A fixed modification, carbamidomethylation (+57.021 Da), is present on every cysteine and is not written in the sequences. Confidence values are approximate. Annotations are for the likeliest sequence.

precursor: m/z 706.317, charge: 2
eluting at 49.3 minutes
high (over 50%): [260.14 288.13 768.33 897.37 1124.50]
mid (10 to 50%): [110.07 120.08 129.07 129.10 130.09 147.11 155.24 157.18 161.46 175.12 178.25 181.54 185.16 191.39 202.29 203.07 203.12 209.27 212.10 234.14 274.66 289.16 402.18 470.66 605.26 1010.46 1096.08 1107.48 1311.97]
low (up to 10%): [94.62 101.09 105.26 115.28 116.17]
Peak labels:
175.12  y1
289.16  y2
605.26  y5
768.33  y6
897.37  y7
1010.46  y8
1124.50  y9
288.13  b2
402.18  b3
1107.48  y9-17
260.14  a2
203.07  internal SD
Proposed sequence: TWNLEYNSDNR
Estimated probability: 99%
Modified residues: none | Backbone bonds with an ion: 7 of 10

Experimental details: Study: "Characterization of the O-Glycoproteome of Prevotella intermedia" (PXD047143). Taxonomy: Prevotella intermedia ATCC 25611 = DSM 20706. The sample: strain: ATCC 25611. Digested with trypsin. Spectra were acquired on Orbitrap Fusion Lumos.